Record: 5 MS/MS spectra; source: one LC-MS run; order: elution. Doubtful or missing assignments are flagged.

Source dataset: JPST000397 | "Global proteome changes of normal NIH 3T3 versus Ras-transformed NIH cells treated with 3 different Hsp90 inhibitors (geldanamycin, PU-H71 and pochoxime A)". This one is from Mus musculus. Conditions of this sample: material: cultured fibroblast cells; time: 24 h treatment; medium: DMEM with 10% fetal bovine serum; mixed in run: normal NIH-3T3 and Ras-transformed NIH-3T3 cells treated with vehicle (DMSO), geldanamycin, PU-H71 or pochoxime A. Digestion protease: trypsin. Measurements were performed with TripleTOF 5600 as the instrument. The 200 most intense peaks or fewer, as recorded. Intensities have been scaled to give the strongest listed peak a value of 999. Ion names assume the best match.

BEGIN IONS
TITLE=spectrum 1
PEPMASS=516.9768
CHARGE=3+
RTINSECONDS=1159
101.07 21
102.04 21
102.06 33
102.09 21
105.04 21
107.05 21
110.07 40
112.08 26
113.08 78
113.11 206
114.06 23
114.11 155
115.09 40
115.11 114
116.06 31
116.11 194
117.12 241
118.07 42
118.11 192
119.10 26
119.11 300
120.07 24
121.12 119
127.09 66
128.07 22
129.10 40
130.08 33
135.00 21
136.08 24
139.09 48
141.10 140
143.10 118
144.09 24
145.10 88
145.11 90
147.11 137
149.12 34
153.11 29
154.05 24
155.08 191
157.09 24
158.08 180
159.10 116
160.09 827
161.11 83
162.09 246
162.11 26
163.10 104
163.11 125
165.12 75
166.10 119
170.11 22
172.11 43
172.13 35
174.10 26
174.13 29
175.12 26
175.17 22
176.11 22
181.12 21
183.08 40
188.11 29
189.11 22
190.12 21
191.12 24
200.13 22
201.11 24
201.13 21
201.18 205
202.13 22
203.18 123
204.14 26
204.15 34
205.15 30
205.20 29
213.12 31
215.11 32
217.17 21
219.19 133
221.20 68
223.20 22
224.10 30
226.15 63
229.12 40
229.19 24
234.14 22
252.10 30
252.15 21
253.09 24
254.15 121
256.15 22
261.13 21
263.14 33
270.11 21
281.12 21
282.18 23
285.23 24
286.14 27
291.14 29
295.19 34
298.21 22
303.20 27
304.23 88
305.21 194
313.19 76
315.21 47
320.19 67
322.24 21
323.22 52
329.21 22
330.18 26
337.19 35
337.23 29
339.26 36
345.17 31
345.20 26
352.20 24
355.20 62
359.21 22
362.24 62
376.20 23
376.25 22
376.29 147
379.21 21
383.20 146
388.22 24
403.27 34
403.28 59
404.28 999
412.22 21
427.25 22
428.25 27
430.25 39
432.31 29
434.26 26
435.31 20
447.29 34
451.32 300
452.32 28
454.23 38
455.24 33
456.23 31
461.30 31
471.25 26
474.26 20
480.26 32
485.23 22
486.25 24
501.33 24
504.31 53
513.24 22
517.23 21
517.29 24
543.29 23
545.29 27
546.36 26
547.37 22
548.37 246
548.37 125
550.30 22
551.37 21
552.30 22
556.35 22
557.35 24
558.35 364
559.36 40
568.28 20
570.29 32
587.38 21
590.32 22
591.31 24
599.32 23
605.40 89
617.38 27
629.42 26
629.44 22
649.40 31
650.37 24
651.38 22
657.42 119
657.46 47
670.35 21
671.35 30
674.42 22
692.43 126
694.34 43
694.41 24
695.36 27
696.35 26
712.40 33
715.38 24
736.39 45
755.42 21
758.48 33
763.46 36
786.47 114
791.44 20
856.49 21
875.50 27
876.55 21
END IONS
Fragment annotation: 113.11 reporter, 114.11 reporter, 115.11 reporter, 116.11 reporter, 117.12 reporter, 118.11 reporter, 119.11 reporter, 121.12 reporter, 254.15 internal PGV, 286.14 internal GVE, 303.20 y(3)(2+), 305.21 cleaved tag, 376.29 a(1), 383.20 internal PGVE, 404.28 b(1), 451.32 y(1), 452.32 y(1) M+1, 454.23 internal PGVEA, 501.33 b(2), 548.37 y(2), 558.35 b(3), 559.36 b(3) M+1, 587.38 y(3)-H2O, 605.40 y(3), 657.42 b(4), 674.42 y(4)-H2O, 692.43 y(4), 763.46 y(5), 786.47 b(5)
Proposed sequence: [iTRAQ8plex]-VPGVEASGPK[iTRAQ8plex] 95%
Chemical formula: C55[13C]14H117N17[15N]2O20 | Bond coverage: 9 of 9 | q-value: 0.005 | From protein: AHNAK nucleoprotein (Ahnak, E9Q616) | Taxon: Mus musculus

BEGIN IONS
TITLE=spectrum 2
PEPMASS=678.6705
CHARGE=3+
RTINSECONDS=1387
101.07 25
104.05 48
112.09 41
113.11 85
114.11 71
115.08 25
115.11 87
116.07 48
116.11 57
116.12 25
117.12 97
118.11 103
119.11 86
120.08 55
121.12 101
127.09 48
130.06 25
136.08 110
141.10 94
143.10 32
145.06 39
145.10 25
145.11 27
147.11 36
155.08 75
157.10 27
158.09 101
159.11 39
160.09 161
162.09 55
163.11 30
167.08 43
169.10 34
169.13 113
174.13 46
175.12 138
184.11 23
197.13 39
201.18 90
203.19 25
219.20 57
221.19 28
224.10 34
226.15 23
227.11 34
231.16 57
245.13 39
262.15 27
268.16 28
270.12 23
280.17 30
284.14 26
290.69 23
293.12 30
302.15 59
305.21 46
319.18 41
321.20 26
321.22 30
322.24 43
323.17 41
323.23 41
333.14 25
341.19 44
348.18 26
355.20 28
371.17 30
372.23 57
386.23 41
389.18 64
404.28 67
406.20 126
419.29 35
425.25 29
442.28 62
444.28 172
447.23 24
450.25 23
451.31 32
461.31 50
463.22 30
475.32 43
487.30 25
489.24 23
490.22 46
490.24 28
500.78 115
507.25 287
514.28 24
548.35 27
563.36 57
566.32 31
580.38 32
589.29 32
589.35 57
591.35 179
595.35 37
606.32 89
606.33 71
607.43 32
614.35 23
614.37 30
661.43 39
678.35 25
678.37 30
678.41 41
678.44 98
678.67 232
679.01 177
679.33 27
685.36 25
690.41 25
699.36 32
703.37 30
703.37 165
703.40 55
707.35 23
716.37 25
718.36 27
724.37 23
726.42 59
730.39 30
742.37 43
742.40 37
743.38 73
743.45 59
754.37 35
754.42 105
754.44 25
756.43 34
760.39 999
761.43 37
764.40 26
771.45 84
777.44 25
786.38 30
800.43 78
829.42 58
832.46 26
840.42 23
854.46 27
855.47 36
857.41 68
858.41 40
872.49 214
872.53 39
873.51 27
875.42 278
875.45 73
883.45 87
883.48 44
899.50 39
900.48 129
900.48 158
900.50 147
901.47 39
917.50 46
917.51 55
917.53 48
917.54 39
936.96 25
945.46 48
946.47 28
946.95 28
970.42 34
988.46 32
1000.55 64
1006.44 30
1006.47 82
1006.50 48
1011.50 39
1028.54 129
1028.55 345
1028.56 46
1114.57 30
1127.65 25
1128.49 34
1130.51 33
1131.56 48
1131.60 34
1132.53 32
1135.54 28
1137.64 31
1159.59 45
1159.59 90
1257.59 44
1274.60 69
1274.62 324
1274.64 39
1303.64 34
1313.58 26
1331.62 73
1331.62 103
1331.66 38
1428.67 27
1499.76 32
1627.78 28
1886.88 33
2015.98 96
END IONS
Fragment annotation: no assignments
Proposed sequence: unidentified

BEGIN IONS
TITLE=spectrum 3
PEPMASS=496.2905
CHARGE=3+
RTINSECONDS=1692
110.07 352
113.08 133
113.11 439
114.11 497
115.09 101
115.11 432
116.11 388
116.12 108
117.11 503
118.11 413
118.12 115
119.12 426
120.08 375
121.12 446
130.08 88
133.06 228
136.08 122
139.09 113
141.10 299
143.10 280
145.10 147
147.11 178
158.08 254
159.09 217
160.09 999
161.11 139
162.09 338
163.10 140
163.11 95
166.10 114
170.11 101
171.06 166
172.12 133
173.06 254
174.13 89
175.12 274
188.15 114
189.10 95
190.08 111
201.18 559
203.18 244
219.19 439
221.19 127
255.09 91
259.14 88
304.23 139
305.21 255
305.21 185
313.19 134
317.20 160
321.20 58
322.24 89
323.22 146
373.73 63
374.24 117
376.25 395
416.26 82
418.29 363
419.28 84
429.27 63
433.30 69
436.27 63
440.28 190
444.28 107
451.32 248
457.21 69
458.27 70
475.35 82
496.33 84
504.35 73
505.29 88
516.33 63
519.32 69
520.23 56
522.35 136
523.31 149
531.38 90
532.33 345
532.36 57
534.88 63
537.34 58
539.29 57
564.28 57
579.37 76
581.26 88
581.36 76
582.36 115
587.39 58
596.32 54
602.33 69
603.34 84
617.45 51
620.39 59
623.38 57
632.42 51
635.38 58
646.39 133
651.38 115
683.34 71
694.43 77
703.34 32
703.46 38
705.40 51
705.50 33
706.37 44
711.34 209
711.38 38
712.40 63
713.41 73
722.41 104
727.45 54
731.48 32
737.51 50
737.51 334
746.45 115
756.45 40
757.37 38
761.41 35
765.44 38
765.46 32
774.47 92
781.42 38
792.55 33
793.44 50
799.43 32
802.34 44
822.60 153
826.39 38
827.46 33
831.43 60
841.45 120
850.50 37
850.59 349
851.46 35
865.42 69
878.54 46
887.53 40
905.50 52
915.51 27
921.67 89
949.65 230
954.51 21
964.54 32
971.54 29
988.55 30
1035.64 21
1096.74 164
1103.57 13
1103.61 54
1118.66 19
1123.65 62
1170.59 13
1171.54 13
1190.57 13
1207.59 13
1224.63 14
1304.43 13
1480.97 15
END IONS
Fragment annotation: 113.11 reporter, 114.11 reporter, 115.11 reporter, 116.11 reporter, 116.12 reporter, 117.11 reporter, 118.11 reporter, 118.12 reporter, 119.12 reporter, 121.12 reporter, 159.09 imm(W), 305.21 cleaved tag, 376.25 b(1), 433.30 y(1)-H2O, 451.32 y(1), 523.31 b(2), 579.37 y(2), 623.38 a(3), 722.41 b(4), 964.54 y(5)
Proposed sequence: [iTRAQ8plex]-AFQAWQK[iTRAQ8plex] 85%; else anything else 15%
Chemical formula: C56[13C]14H107N17[15N]2O16 | Bond coverage: 5 of 6 | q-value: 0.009 | From protein: 3'-5' RNA helicase YTHDC2 (Ythdc2, B2RR83) | Taxon: Mus musculus

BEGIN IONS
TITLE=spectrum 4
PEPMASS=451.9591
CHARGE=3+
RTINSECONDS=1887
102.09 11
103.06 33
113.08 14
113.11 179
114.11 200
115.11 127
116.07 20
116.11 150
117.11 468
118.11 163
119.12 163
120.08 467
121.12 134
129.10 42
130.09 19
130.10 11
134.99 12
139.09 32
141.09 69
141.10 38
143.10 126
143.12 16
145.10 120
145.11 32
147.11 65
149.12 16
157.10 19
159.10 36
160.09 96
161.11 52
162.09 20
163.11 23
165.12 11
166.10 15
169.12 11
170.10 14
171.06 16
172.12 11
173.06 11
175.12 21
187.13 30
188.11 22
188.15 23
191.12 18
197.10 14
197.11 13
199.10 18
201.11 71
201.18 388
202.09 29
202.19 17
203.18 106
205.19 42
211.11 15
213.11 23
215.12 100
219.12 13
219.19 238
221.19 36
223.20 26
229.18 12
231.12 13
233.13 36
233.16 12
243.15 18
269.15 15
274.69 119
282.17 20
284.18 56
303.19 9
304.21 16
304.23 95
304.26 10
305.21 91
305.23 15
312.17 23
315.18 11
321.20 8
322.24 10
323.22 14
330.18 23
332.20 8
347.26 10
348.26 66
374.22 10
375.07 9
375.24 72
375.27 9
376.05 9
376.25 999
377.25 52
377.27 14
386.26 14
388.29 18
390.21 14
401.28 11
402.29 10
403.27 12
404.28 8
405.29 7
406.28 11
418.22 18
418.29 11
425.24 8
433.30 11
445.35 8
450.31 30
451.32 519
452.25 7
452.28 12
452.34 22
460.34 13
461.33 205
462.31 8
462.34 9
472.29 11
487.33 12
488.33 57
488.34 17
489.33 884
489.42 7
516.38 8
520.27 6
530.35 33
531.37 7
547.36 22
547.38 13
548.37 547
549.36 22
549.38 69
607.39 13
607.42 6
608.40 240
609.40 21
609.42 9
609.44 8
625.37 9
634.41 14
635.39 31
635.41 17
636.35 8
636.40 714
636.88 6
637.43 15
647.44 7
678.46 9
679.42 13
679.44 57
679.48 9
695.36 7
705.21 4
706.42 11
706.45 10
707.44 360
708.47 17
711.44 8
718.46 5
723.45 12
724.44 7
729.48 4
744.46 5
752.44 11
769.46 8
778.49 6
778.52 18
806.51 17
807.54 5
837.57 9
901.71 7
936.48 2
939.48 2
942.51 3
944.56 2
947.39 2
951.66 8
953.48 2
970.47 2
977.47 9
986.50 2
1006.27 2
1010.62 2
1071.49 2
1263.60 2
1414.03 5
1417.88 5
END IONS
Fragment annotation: no assignments
Proposed sequence: not identified

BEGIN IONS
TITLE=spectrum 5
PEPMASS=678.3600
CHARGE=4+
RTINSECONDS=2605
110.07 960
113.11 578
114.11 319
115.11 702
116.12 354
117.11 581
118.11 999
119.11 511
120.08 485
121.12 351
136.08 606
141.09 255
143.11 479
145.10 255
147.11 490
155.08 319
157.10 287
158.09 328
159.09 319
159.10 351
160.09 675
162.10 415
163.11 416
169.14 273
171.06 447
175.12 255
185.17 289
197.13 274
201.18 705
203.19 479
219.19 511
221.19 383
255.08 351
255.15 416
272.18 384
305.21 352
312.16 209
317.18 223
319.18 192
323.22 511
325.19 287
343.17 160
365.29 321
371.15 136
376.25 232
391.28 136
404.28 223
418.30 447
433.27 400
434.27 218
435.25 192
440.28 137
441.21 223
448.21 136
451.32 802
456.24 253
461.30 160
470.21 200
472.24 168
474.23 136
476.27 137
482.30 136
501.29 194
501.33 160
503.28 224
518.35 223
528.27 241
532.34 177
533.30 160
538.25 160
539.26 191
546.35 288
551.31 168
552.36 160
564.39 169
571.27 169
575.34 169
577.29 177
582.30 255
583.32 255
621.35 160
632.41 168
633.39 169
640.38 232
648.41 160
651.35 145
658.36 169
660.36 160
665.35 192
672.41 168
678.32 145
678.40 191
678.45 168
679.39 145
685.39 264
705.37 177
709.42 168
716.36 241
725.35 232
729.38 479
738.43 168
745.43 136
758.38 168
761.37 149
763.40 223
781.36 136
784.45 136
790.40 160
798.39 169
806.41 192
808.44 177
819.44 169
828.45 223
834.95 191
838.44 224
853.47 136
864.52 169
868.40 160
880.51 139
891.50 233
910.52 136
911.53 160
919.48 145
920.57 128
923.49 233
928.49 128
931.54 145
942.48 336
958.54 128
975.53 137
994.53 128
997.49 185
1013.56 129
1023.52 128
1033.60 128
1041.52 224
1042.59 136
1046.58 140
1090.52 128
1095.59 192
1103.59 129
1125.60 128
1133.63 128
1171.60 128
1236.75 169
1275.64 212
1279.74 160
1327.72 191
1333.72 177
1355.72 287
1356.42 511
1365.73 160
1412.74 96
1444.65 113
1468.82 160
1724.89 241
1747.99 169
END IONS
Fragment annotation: no assignments
Proposed sequence: unidentified